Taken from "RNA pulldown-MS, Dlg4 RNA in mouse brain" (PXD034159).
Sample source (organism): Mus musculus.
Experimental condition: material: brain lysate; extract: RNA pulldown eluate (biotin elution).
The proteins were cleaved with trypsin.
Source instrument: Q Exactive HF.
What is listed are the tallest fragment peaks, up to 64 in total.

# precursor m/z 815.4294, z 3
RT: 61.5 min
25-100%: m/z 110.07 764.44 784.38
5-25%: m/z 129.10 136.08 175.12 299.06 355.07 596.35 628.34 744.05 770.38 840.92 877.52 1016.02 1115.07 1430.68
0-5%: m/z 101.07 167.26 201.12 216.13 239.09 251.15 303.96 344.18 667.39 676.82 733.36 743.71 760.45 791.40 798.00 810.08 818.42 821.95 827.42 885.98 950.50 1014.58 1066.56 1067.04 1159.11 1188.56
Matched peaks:
764.44	y8
110.07	imm. H
784.38	b15++
840.92	b16++
877.52	y9
744.05	y22+++ M+1
1115.07	y22++
175.12	y1
1016.02	y20++
1430.68	b14
596.35	y6
885.98	y18++
743.71	y22+++
950.50	y19++
251.15	int HL
216.13	b2
821.95	y17++
1014.58	y10
101.07	imm. Q
1066.56	y21++
667.39	y7
Suggested sequence: KSPTMEQAVQTASAHLPAPAPVGR
How sure: 99%
Alternatives: none in contention
Modifications: none
Precursor error: +0.9 ppm
Matched intensity: 68%
Bond coverage: 12 of 23
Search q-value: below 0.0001
Neutral mass: 2443.266 Da